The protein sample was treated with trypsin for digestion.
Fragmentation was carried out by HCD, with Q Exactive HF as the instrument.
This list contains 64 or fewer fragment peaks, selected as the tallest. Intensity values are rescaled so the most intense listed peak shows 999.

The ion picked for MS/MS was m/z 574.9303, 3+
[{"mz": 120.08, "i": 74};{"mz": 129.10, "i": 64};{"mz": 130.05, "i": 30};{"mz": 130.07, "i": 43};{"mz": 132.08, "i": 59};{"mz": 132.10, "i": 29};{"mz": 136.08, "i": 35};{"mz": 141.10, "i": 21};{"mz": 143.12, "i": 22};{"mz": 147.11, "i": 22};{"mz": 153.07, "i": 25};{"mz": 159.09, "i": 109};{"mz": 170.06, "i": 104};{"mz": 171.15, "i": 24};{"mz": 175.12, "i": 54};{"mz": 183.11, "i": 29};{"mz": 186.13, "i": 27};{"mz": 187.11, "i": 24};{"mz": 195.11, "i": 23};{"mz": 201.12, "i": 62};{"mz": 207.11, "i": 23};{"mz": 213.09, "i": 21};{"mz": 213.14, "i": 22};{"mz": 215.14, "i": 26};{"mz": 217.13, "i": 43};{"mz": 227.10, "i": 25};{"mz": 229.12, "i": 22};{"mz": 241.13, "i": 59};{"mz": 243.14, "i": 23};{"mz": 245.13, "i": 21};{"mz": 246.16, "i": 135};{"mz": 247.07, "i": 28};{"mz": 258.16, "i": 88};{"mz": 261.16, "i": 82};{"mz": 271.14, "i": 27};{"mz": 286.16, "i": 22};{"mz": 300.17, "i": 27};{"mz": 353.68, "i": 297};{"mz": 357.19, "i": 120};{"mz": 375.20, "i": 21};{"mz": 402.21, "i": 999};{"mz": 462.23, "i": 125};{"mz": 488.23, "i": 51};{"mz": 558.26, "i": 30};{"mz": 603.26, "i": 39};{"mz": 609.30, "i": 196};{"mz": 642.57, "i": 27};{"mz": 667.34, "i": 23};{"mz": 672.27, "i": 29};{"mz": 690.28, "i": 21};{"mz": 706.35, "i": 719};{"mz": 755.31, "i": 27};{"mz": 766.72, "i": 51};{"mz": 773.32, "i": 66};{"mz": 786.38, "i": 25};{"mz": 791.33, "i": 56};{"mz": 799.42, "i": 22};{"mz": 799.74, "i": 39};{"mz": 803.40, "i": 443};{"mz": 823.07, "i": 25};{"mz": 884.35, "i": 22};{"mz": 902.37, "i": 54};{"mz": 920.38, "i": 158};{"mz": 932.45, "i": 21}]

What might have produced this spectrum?
NK[+114.0429]MDSTEPPFSEAR, probability 99%

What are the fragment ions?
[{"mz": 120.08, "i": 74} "imm. F";{"mz": 129.10, "i": 64} "?";{"mz": 130.05, "i": 30} "?";{"mz": 130.07, "i": 43} "?";{"mz": 132.08, "i": 59} "?";{"mz": 132.10, "i": 29} "?";{"mz": 136.08, "i": 35} "?";{"mz": 141.10, "i": 21} "?";{"mz": 143.12, "i": 22} "?";{"mz": 147.11, "i": 22} "?";{"mz": 153.07, "i": 25} "?";{"mz": 159.09, "i": 109} "?";{"mz": 170.06, "i": 104} "?";{"mz": 171.15, "i": 24} "?";{"mz": 175.12, "i": 54} "y(1)";{"mz": 183.11, "i": 29} "?";{"mz": 186.13, "i": 27} "?";{"mz": 187.11, "i": 24} "?";{"mz": 195.11, "i": 23} "internal PP";{"mz": 201.12, "i": 62} "?";{"mz": 207.11, "i": 23} "?";{"mz": 213.09, "i": 21} "?";{"mz": 213.14, "i": 22} "?";{"mz": 215.14, "i": 26} "?";{"mz": 217.13, "i": 43} "internal PF-CO";{"mz": 227.10, "i": 25} "internal EP";{"mz": 229.12, "i": 22} "?";{"mz": 241.13, "i": 59} "?";{"mz": 243.14, "i": 23} "?";{"mz": 245.13, "i": 21} "internal PF";{"mz": 246.16, "i": 135} "y(2)";{"mz": 247.07, "i": 28} "internal MD";{"mz": 258.16, "i": 88} "?";{"mz": 261.16, "i": 82} "?";{"mz": 271.14, "i": 27} "?";{"mz": 286.16, "i": 22} "?";{"mz": 300.17, "i": 27} "?";{"mz": 353.68, "i": 297} "y(6)²⁺";{"mz": 357.19, "i": 120} "b(2)";{"mz": 375.20, "i": 21} "y(3)";{"mz": 402.21, "i": 999} "y(7)²⁺";{"mz": 462.23, "i": 125} "y(4)";{"mz": 488.23, "i": 51} "b(3)";{"mz": 558.26, "i": 30} "internal PPFSE";{"mz": 603.26, "i": 39} "b(4)";{"mz": 609.30, "i": 196} "y(5)";{"mz": 642.57, "i": 27} "?";{"mz": 667.34, "i": 23} "?";{"mz": 672.27, "i": 29} "b(5)-H2O";{"mz": 690.28, "i": 21} "b(5)";{"mz": 706.35, "i": 719} "y(6)";{"mz": 755.31, "i": 27} "?";{"mz": 766.72, "i": 51} "?";{"mz": 773.32, "i": 66} "b(6)-H2O";{"mz": 786.38, "i": 25} "y(7)-NH3";{"mz": 791.33, "i": 56} "b(6)";{"mz": 799.42, "i": 22} "?";{"mz": 799.74, "i": 39} "?";{"mz": 803.40, "i": 443} "y(7)";{"mz": 823.07, "i": 25} "?";{"mz": 884.35, "i": 22} "?";{"mz": 902.37, "i": 54} "b(7)-H2O";{"mz": 920.38, "i": 158} "b(7)";{"mz": 932.45, "i": 21} "y(8)"]

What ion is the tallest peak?
Peak at m/z 402.21, assigned y(7)²⁺: the last 7 residues (PPFSEAR), charge 2+.